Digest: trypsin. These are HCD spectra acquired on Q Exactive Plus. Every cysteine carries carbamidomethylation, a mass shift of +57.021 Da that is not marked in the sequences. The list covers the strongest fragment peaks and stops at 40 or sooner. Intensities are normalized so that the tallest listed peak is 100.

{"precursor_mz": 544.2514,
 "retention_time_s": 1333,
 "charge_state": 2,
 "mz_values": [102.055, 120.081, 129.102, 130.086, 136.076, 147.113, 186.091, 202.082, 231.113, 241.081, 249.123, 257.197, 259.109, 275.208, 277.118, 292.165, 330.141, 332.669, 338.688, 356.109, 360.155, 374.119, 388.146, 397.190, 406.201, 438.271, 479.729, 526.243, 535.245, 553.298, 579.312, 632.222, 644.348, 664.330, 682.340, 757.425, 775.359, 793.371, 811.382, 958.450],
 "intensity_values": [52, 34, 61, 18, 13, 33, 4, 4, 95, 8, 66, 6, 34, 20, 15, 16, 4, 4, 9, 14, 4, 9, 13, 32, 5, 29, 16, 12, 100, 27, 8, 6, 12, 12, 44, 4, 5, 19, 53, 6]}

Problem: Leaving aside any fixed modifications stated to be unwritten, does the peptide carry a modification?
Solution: No modification to report.

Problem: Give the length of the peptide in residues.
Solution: It has 8 residues.

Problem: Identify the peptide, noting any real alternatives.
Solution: EFEEDYKK
Reliability: confident
Other candidates: none

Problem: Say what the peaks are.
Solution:
m/z 102.055: a1
m/z 120.081: imm(F)
m/z 129.102: y1-H2O
m/z 130.086: y1-NH3
m/z 136.076: imm(Y)
m/z 147.113: y1
m/z 249.123: a2
m/z 257.197: y2-H2O
m/z 259.109: b2-H2O
m/z 275.208: y2
m/z 277.118: b2
m/z 292.165: internal-YK
m/z 332.669: y5-H2O^2+
m/z 356.109: internal-EED-H2O
m/z 374.119: internal-EED
m/z 388.146: b3-H2O
m/z 397.190: y6-H2O^2+
m/z 438.271: y3
m/z 479.729: y7^2+
m/z 535.245: parent-H2O^2+
m/z 553.298: y4
m/z 632.222: b5-H2O
m/z 664.330: y5-H2O
m/z 682.340: y5
m/z 793.371: y6-H2O
m/z 811.382: y6
m/z 958.450: y7

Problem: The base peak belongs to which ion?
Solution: m/z 535.245 = parent-H2O^2+; the whole peptide after loss of water.